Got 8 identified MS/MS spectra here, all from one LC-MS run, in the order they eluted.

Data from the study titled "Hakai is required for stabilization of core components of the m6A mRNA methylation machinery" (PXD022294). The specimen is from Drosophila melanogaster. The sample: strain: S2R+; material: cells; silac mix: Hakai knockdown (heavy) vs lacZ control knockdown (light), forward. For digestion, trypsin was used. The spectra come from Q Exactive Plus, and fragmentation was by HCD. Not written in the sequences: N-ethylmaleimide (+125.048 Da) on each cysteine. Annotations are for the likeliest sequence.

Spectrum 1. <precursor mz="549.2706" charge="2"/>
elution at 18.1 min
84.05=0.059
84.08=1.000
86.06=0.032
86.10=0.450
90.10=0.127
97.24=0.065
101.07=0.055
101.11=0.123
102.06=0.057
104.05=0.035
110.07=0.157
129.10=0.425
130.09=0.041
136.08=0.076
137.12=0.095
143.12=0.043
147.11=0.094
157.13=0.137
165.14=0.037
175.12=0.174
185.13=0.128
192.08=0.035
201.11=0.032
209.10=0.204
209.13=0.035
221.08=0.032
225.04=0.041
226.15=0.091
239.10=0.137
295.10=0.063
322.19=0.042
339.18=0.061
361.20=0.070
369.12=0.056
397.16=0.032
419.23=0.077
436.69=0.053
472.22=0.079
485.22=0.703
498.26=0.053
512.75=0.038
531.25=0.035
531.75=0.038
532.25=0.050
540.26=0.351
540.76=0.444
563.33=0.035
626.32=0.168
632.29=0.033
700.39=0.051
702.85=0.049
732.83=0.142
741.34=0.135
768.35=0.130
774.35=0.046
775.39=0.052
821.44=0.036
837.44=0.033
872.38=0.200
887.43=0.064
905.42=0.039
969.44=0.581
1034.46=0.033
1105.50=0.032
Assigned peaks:
* 175.12 = y1 +R
* 361.20 = y2 +W
* 498.26 = y3 +H
* 626.32 = y4 +Q
* 741.34 = y5 +D
* 872.38 = y6 +M
* 436.69 = y6^2
* 969.44 = y7 +P
* 485.22 = y7^2
* 226.15 = b2 +KP
* 472.22 = b4 +MD
* 209.13 = b2-NH3
* 339.18 = b3-H2O
* 101.11 = a1
* 540.26 = p-H2O^2
* 540.76 = p-NH3^2
* 84.05 = Q-NH3 immonium
* 84.08 = K-NH3 immonium
* 101.07 = Q immonium
* 104.05 = M immonium
* 110.07 = H immonium
Top candidate: KPMDQHWR, probability 99%
PTMs: none
Protein's organism: Drosophila melanogaster
Order not shown by the fragments: none

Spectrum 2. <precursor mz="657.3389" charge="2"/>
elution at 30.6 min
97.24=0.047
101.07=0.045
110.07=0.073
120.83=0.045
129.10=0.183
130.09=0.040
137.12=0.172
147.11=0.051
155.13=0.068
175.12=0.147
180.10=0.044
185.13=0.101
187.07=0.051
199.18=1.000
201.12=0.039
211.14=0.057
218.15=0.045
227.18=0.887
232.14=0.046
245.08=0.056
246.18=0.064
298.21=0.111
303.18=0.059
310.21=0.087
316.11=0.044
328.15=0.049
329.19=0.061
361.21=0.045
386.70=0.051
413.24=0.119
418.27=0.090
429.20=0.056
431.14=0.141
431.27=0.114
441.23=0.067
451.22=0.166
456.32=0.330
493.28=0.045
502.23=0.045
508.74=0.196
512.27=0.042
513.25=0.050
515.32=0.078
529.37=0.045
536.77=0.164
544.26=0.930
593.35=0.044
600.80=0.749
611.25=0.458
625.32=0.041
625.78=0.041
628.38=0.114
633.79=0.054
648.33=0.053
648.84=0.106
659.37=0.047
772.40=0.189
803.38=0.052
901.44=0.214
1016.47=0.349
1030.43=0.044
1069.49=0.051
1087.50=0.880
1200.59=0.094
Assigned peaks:
* 175.12 = y1 +R
* 303.18 = y2 +Q
* 431.27 = y3 +K
* 329.19 = y5^2 +PE
* 772.40 = y6 +D
* 386.70 = y6^2
* 901.44 = y7 +E
* 451.22 = y7^2
* 1016.47 = y8 +D
* 508.74 = y8^2
* 1087.50 = y9 +A
* 544.26 = y9^2
* 1200.59 = y10 +L
* 600.80 = y10^2
* 227.18 = b2 +IL
* 298.21 = b3 +A
* 413.24 = b4 +D
* 1069.49 = y9-H2O
* 199.18 = a2
* 648.33 = p-H2O^2
* 185.13 = internal-LA
* 187.07 = internal-AD
* 245.08 = internal-DE
* 316.11 = internal-ADE
* 429.20 = internal-LADE
* 431.14 = internal-ADED
* 101.07 = Q immonium
Top candidate: ILADEDPEKQR, probability 99%
PTMs: none
Order not shown by the fragments: P7-E8

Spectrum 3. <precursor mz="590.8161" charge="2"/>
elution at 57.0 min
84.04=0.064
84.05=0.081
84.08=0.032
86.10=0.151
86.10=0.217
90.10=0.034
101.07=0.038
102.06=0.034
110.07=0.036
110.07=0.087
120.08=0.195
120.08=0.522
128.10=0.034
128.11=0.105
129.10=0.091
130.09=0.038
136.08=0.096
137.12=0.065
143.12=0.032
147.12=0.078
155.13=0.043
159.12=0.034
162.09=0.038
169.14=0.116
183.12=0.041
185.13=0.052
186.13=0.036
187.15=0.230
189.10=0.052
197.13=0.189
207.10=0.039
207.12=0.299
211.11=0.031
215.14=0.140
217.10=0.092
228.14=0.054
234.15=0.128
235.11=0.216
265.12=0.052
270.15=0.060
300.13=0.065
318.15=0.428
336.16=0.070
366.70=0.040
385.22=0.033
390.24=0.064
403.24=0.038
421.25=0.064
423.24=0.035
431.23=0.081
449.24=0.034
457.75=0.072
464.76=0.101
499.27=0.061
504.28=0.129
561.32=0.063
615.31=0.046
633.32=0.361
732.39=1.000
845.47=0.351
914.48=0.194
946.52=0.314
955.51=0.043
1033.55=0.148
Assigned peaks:
* 147.12 = y1 +K
* 234.15 = y2 +S
* 390.24 = y4 +GV
* 504.28 = y5 +N
* 633.32 = y6 +E
* 732.39 = y7 +V
* 366.70 = y7^2
* 845.47 = y8 +I
* 423.24 = y8^2
* 946.52 = y9 +T
* 1033.55 = y10 +S
* 235.11 = b2 +FS
* 336.16 = b3 +T
* 449.24 = b4 +I
* 130.09 = y1-NH3
* 615.31 = y6-H2O
* 464.76 = y9-H2O^2
* 217.10 = b2-H2O
* 318.15 = b3-H2O
* 431.23 = b4-H2O
* 207.12 = a2
* 421.25 = a4
* 84.04 = E-H2O immonium
* 86.10 = L/I immonium
* 120.08 = F immonium
Top candidate: FSTIVENGVSK, probability 99%
PTMs: none
Protein's organism: Drosophila melanogaster
Order not shown by the fragments: G8-V9

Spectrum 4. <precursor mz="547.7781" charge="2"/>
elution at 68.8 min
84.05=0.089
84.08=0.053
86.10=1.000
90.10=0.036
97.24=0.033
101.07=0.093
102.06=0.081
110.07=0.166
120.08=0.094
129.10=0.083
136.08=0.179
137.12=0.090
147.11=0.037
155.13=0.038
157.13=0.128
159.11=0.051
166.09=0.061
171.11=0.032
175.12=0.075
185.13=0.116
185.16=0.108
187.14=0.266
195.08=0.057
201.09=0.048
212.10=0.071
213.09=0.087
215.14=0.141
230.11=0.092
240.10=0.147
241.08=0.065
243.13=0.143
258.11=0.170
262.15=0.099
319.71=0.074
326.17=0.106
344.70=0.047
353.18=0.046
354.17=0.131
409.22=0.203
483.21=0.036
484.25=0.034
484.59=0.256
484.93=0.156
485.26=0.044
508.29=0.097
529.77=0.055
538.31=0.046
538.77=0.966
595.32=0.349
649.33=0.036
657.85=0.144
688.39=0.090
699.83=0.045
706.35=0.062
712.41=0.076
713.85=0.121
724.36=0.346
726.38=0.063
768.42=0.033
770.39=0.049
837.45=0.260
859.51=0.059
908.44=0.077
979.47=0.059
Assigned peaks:
* 175.12 = y1 +R
* 262.15 = y2 +S
* 409.22 = y3 +F
* 508.29 = y4 +V
* 595.32 = y5 +S
* 724.36 = y6 +E
* 837.45 = y7 +I
* 258.11 = b2 +QE
* 706.35 = y6-H2O
* 240.10 = b2-H2O
* 241.08 = b2-NH3
* 353.18 = b3-H2O
* 354.17 = b3-NH3
* 483.21 = b4-NH3
* 101.07 = a1
* 230.11 = a2
* 538.77 = p-H2O^2
* 215.14 = internal-EI-CO
* 243.13 = internal-EI
* 84.05 = E-H2O immonium
* 86.10 = L/I immonium
* 102.06 = E immonium
* 120.08 = F immonium
Top candidate: QEIESVFSR, probability 99%
PTMs: none
Protein's organism: Drosophila melanogaster
Order not shown by the fragments: Q1-E2

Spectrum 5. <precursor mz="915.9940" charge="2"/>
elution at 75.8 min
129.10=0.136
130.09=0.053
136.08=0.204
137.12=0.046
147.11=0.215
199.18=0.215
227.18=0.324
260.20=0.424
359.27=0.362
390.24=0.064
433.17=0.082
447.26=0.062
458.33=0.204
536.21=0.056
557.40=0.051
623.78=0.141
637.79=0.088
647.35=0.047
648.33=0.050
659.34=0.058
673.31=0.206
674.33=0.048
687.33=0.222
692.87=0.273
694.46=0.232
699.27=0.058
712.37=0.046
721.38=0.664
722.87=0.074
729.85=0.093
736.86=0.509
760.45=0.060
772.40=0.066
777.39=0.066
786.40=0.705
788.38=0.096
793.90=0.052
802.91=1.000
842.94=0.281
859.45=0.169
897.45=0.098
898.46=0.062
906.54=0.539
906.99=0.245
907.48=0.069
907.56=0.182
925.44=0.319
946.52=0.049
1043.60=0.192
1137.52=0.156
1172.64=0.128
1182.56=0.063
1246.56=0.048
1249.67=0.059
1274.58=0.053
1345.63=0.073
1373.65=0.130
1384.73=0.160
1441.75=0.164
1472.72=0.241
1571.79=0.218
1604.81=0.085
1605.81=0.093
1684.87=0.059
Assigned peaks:
* 147.11 = y1 +K
* 260.20 = y2 +I
* 359.27 = y3 +V
* 458.33 = y4 +V
* 557.40 = y5 +V
* 694.46 = y6 +H
* 906.54 = y8 +PD
* 1043.60 = y9 +H
* 1172.64 = y10 +E
* 1384.73 = y12 +PD
* 692.87 = y12^2
* 1441.75 = y13 +G
* 721.38 = y13^2
* 1604.81 = y14 +Y
* 802.91 = y14^2
* 859.45 = y15^2 +L
* 227.18 = b2 +LL
* 390.24 = b3 +Y
* 447.26 = b4 +G
* 659.34 = b6 +PD
* 788.38 = b7 +E
* 925.44 = b8 +H
* 1137.52 = b10 +PD
* 1274.58 = b11 +H
* 637.79 = b11^2
* 1373.65 = b12 +V
* 687.33 = b12^2
* 1472.72 = b13 +V
* 736.86 = b13^2
* 1571.79 = b14 +V
* 786.40 = b14^2
* 1684.87 = b15 +I
* 842.94 = b15^2
* 129.10 = y1-H2O
* 130.09 = y1-NH3
* 712.37 = y13-H2O^2
* 793.90 = y14-H2O^2
* 777.39 = b14-H2O^2
* 199.18 = a2
* 897.45 = a8
* 906.99 = p-H2O^2
* 907.48 = p-NH3^2
* 433.17 = internal-YGPD
* 647.35 = internal-PDHVVV
* 136.08 = Y immonium
* 1605.81 = y14 isotope
Top candidate: LLYGPDEHPDHVVVIK, probability 99%
PTMs: none
Protein's organism: Drosophila melanogaster
Order not shown by the fragments: P5-D6, P9-D10

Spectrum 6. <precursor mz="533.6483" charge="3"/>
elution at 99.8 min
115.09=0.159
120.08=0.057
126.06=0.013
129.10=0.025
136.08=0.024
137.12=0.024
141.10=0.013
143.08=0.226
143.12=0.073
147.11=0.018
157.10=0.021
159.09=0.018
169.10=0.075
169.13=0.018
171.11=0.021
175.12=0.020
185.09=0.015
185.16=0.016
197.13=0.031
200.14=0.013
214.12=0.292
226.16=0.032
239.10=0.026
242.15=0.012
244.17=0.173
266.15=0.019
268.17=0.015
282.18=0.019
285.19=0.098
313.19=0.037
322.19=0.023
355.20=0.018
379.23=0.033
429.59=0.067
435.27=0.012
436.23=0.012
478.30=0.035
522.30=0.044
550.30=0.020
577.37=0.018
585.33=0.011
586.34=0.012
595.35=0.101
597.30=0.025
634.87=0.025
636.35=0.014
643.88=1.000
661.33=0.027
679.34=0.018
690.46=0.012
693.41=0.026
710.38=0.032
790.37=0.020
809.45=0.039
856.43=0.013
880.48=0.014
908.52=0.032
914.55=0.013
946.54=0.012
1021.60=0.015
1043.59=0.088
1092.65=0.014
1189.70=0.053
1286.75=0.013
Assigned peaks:
* 147.11 = y1 +K
* 244.17 = y2 +P
* 597.30 = y5 +SHE
* 710.38 = y6 +L
* 809.45 = y7 +V
* 908.52 = y8 +V
* 1021.60 = y9 +L
* 1092.65 = y10 +A
* 1189.70 = y11 +P
* 595.35 = y11^2
* 1286.75 = y12 +P
* 643.88 = y12^2
* 693.41 = y13^2 +V
* 143.08 = b2 +AA
* 214.12 = b3 +A
* 313.19 = b4 +V
* 129.10 = y1-H2O
* 226.16 = y2-H2O
* 355.20 = y3-H2O
* 634.87 = y12-H2O^2
* 115.09 = a2
* 285.19 = a4
* 141.10 = internal-PA-CO
* 143.12 = internal-AV-CO
* 169.10 = internal-PA
* 169.13 = internal-VP-CO
* 171.11 = internal-AV
* 197.13 = internal-VP
* 242.15 = internal-AAV
* 266.15 = internal-PPA
* 268.17 = internal-AVP
* 282.18 = internal-PAL
* 379.23 = internal-PPAL
* 478.30 = internal-PPALV
* 577.37 = internal-PPALVV
Top candidate: AAAVPPALVVLSHEPK, probability 99%
PTMs: none
Protein's organism: Drosophila melanogaster
Order not shown by the fragments: S12-E14

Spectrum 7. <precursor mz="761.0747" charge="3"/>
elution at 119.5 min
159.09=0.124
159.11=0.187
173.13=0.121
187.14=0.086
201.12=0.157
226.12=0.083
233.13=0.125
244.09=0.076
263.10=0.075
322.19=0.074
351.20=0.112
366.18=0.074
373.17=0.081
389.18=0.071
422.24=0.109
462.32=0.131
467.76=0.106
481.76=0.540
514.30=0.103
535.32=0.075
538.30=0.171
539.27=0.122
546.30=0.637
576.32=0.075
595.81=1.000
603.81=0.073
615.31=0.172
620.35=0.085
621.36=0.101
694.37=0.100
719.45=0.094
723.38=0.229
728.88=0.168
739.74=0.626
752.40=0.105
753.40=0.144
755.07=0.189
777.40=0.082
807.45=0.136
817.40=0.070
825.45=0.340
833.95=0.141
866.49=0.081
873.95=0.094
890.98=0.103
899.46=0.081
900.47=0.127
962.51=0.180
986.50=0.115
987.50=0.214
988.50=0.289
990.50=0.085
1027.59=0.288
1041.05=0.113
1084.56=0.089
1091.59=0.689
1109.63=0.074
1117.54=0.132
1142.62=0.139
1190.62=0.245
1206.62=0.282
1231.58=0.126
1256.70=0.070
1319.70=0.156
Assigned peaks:
* 351.20 = y3 +GFK
* 422.24 = y4 +A
* 535.32 = y5 +L
* 719.45 = y7 +AL
* 866.49 = y8 +M(+15.99)
* 1091.59 = y10 +PQ
* 546.30 = y10^2
* 1206.62 = y11 +D
* 603.81 = y11^2
* 1319.70 = y12 +I
* 728.88 = y13^2 +H
* 833.95 = y15^2 +PL
* 890.98 = y16^2 +N
* 1041.05 = y19^2 +GDK
* 694.37 = y19^3
* 1084.56 = y20^2 +S
* 723.38 = y20^3
* 201.12 = b2 +LS
* 373.17 = b4 +GD
* 615.31 = b6 +KN
* 825.45 = b8 +PL
* 962.51 = b9 +H
* 481.76 = b9^2
* 538.30 = b10^2 +I
* 1190.62 = b11 +D
* 595.81 = b11^2
* 817.40 = b15^2
* 873.95 = b16^2 +L
* 1027.59 = y10-CH4SO
* 514.30 = y10-CH4SO^2
* 1142.62 = y11-CH4SO
* 173.13 = a2
* 739.74 = p-CH4SO^3
* 755.07 = p-H2O^3
* 226.12 = internal-PQ
* 366.18 = internal-HID
* 576.32 = internal-PLHID
Top candidate: LSGDKNPLHIDPQM(+15.99)ALLAGFK, probability 99%
PTMs: oxidation on M14
Protein's organism: Drosophila melanogaster
Order not shown by the fragments: G3-D4, P7-L8, P12-Q13, G19-K21

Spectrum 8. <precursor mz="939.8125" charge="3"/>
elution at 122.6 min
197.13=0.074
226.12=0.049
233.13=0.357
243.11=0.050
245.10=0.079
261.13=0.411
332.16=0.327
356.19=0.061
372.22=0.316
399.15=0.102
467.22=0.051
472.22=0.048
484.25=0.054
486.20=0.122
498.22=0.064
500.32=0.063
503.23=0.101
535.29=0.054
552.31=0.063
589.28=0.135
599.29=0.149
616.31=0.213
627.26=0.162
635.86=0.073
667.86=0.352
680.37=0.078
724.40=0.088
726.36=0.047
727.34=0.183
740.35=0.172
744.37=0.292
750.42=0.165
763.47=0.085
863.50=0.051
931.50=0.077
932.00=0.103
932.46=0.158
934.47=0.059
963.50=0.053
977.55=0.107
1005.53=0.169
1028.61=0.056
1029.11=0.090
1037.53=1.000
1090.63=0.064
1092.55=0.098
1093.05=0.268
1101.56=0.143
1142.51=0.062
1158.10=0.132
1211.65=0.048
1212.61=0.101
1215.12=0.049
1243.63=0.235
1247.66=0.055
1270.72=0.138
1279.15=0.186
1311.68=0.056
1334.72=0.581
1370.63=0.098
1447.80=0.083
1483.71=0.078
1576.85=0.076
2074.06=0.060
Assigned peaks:
* 372.22 = y3 +PQK
* 500.32 = y4 +K
* 750.42 = y6 +SY
* 863.50 = y7 +I
* 977.55 = y8 +N
* 1090.63 = y9 +L
* 1334.72 = y11 +PM(+15.99)
* 667.86 = y11^2
* 1447.80 = y12 +L
* 724.40 = y12^2
* 1576.85 = y13 +E
* 931.50 = y16^2 +GEV
* 2074.06 = y18 +PD
* 1037.53 = y18^2
* 1101.56 = y19^2 +Q
* 1158.10 = y20^2 +L
* 1215.12 = y21^2 +N
* 1243.63 = y22^2 +G
* 1279.15 = y23^2 +A
* 261.13 = b2 +M(+15.99)L
* 332.16 = b3 +A
* 503.23 = b5 +GN
* 616.31 = b6 +L
* 744.37 = b7 +Q
* 1142.51 = b11
* 1370.63 = b13 +VE
* 1483.71 = b14 +L
* 1270.72 = y11-CH4SO
* 635.86 = y11-CH4SO^2
* 1005.53 = y18-CH4SO^2
* 1092.55 = y19-H2O^2
* 1093.05 = y19-NH3^2
* 197.13 = b2-CH4SO
* 486.20 = b5-NH3
* 552.31 = b6-CH4SO
* 599.29 = b6-NH3
* 680.37 = b7-CH4SO
* 726.36 = b7-H2O
* 727.34 = b7-NH3
* 233.13 = a2
* 226.12 = internal-QP
* 243.11 = internal-AGN
* 245.10 = internal-PM(+15.99)
* 356.19 = internal-NLQ
* 399.15 = internal-PDGE
* 472.22 = internal-PM(+15.99)LN
* 498.22 = internal-PDGEV
* 627.26 = internal-PDGEVE
* 932.00 = y16^2 isotope
Top candidate: M(+15.99)LAGNLQPDGEVELPM(+15.99)LNISYKPQK, probability 99%
PTMs: oxidation on M1 and oxidation on M16
Protein's organism: Drosophila melanogaster
Order not shown by the fragments: M1-L2, P8-D9, G10-E11, P15-M16, S20-Y21, P23-K25